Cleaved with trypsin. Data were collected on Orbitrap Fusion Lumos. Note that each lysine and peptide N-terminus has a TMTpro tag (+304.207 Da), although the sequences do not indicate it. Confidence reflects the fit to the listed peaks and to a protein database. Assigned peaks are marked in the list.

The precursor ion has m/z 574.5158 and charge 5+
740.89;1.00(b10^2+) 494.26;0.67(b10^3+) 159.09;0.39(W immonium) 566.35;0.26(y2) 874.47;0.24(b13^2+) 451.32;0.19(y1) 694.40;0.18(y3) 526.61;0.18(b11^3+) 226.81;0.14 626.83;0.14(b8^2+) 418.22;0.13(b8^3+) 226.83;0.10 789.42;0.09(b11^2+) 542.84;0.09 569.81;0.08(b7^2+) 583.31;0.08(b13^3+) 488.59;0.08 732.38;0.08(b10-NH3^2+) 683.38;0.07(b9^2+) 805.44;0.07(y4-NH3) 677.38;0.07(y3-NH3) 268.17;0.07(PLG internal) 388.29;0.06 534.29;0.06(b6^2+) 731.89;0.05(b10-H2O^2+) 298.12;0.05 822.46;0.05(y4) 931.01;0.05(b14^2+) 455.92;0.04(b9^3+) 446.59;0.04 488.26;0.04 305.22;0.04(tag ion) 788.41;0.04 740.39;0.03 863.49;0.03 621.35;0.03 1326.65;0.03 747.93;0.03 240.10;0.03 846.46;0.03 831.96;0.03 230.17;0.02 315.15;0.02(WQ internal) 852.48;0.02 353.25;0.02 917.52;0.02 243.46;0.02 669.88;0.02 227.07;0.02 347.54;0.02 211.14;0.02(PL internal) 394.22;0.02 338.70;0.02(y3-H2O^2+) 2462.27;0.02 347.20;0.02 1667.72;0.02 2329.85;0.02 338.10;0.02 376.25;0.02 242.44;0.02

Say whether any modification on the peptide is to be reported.
No, nothing to report.

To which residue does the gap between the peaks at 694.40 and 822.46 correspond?
The distance between the peaks is 128.06, which fits the residue mass of glutamine (Q), 128.06.

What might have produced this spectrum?
FRGHQHANLDPLGLWQQDK
Reliability: almost certain
Other candidates: none in contention

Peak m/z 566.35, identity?
That peak, m/z 566.35, is y2: the last 2 residues (DK), charge 1+.

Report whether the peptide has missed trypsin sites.
Yes, 1: after R2.

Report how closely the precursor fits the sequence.
m/z calculated: 574.5161. Resulting error: -0.5 ppm.